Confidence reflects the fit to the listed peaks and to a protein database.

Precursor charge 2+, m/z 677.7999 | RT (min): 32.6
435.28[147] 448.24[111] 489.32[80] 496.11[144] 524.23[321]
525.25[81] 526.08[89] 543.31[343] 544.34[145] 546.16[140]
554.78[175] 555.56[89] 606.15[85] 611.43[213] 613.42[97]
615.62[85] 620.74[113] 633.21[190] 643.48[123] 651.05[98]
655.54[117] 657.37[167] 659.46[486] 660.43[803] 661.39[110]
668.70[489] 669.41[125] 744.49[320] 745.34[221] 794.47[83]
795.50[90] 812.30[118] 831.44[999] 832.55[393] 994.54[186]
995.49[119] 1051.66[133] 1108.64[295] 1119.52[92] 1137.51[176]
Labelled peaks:
b5 524.23
b5 iso1 525.25
y5 543.31
y5 iso1 544.34
y11 2+ 554.78
y6 657.37
precursor-H2O 2+ 668.70
y7 744.49
b8 812.30
y8 831.44
y8 iso1 832.55
y9 994.54
y9 iso1 995.49
y10 1051.66
y11 1108.64
b11-H2O 1119.52
b11 1137.51
Top candidate: DMGGYSSNPEVAK (confident, 99%)
PTMs: none
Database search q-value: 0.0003
Protein match: ABC-type glycerol-3-phosphate transport system, substrate-binding protein (SAMN02745229_03482, A0A1M6DAI9)
Residues: 396-408
Taxon: Butyrivibrio fibrisolvens
Order not shown by the fragments: D1-M2, P9-V11, A12-K13

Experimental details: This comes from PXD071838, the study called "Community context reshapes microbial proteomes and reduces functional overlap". Digestion enzyme: trypsin. Acquired with CID fragmentation. Fragment masses are of low resolution, good to about 0.5 m/z.